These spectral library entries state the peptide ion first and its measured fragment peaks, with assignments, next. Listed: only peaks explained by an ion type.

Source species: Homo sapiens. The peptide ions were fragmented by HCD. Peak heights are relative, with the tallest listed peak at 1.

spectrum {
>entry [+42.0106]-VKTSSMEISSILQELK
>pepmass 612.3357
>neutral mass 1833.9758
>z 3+
m/z  I(rel)  Ion
129.102  0.046  y1-H2O
130.086  0.031  y1-NH3
147.113  0.069  y1
173.128  0.049  int IS-CO
201.124  0.046  int IS
242.150  0.055  int LQ
258.108  0.036  int QE
260.197  0.078  y2
261.089  0.023  int ME
270.144  0.042  int ISS-H2O
288.154  0.033  int ISS
371.191  0.079  int LQE
371.230  0.051  b3
389.238  0.068  y3
403.197  0.076  b7 2+
459.738  0.022  b8 2+
499.288  0.057  y4-H2O
500.271  0.083  y4-NH3
503.255  0.037  b9 2+
517.298  0.193  y4
527.290  0.030  b5-H2O
537.765  0.025  b10-H2O 2+
630.381  0.467  y5
648.343  0.054  a6
658.332  0.038  b6-H2O
676.343  0.229  b6
743.466  0.167  y6
805.385  1.000  b7
830.496  0.285  y7
899.521  0.027  y8-H2O
900.502  0.028  y8-NH3
917.529  0.450  y8
987.491  0.035  b9-H2O
1005.496  0.035  b9
1030.606  0.059  y9
1074.521  0.129  b10-H2O
1092.525  0.067  b10
1205.617  0.040  b11
}
Confidence: fairly high, 90%

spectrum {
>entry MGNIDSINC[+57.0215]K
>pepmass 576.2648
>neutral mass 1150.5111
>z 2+
m/z  I(rel)  Ion
104.053  0.670  M immonium
129.102  0.161  y1-H2O
130.087  0.095  y1-NH3
147.113  0.141  y1
161.075  0.076  a2
172.072  0.104  int GN
183.114  0.047  int SI-H2O
189.070  0.303  b2
200.140  0.235  int NI-CO
201.124  0.149  int SI
228.135  0.064  int NI
229.119  0.109  int ID
275.082  0.084  int NC[+57.0215]
275.118  0.040  a3
289.133  0.028  y2-H2O
303.113  0.693  b3
307.144  0.349  y2
388.203  0.156  a4
404.160  0.180  y3-NH3
416.197  0.049  b4
421.187  0.519  y3
430.194  0.025  int NIDS
534.271  0.144  y4
621.303  0.580  y5
718.318  0.088  y6-H2O
719.302  0.096  y6-NH3
736.330  1.000  y6
849.415  0.291  y7
946.431  0.070  y8-NH3
963.457  0.136  y8
1002.461  0.026  y9-H2O
1003.452  0.169  y9-NH3
1020.480  0.456  y9
}
Confidence: high, 99%

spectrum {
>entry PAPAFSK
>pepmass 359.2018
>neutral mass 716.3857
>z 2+
m/z  I(rel)  Ion
120.082  0.069  F immonium
129.103  0.147  y1-H2O
130.087  0.066  y1-NH3
141.103  1.000  a2
147.113  0.123  y1
169.098  0.800  b2
216.136  0.069  y2-H2O
219.114  0.027  int AF
234.146  0.222  y2
235.110  0.043  int FS
240.136  0.039  int APA
266.151  0.021  b3
275.157  0.314  y5 2+
306.147  0.013  int AFS
316.167  0.209  int PAF
337.187  0.038  b4
363.203  0.043  y3-H2O
381.215  0.298  y3
387.203  0.033  int APAF
403.199  0.137  int PAFS
452.252  0.207  y4
531.295  0.088  y5-H2O
549.306  0.993  y5
602.333  0.026  y6-H2O
620.344  0.251  y6
}
Confidence: high, 99%

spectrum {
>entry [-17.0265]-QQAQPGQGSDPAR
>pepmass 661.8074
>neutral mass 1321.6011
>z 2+
m/z  I(rel)  Ion
101.071  0.071  Q immonium
127.087  0.050  int PG-CO
155.082  0.040  int PG
172.108  0.021  int QA-CO
175.119  0.062  y1
186.087  0.012  int GQ
200.103  0.164  int QA
212.103  0.041  a2
226.118  0.010  int QP
240.098  0.324  b2
283.140  0.106  a3
294.109  0.024  b3-NH3
311.135  0.283  b3
326.183  0.010  y3-NH3
328.162  0.154  int QAQ
340.162  0.012  int PGQG
343.209  0.355  y3
411.200  0.016  a4
422.165  0.017  b4-NH3
434.201  0.016  y9-NH3 2+
439.193  0.034  b4
442.715  0.176  y9 2+
458.236  0.024  y4
497.739  0.030  y10-H2O 2+
542.220  0.046  int PGQGSD
545.265  0.020  y5
602.289  0.178  y6
652.807  0.012  p-H2O 2+
653.304  0.013  p-H2O 2+ isotope
713.318  0.015  y7-NH3
730.345  0.038  y7
787.370  0.072  y8
866.408  0.015  y9-H2O
867.397  0.037  y9-NH3
884.421  1.000  y9
995.453  0.013  y10-NH3
}
Confidence: high, 99%

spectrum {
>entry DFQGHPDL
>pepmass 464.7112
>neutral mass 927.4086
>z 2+
m/z  I(rel)  Ion
110.072  0.080  H immonium
120.081  0.246  F immonium
132.102  0.015  y1
167.092  0.017  int GH-CO
195.088  0.117  int GH
213.086  0.151  int PD
235.107  1.000  a2
245.093  0.022  b2-H2O
247.128  0.023  y2
263.102  0.092  b2
323.146  0.131  int QGH
324.658  0.061  y6-H2O 2+
344.181  0.415  y3
538.263  0.115  y5
648.307  0.071  y6-H2O
649.292  0.250  y6-NH3
666.322  0.069  y6
}
Confidence: high, 98%

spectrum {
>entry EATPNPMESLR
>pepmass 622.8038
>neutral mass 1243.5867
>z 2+
m/z  I(rel)  Ion
173.092  0.093  a2
175.119  0.068  y1
183.077  0.061  b2-H2O
184.108  0.078  int PN-CO
199.108  0.034  int TP
201.088  0.129  b2
212.103  0.332  int PN
284.124  0.077  b3-H2O
302.136  0.015  b3
358.143  0.016  int PME
366.689  0.101  y6 2+
375.235  0.100  y3
423.711  0.036  y7 2+
472.237  0.182  y8 2+
504.277  0.078  y4
513.757  0.043  y9-H2O 2+
514.251  0.031  y9-NH3 2+
522.761  0.065  y9 2+
610.285  0.035  b6
635.319  0.056  y5
715.346  0.016  y6-NH3
732.371  1.000  y6
829.388  0.034  y7-NH3
846.413  0.181  y7
926.443  0.031  y8-NH3
943.465  0.659  y8
1044.518  0.039  y9
}
Confidence: high, 99%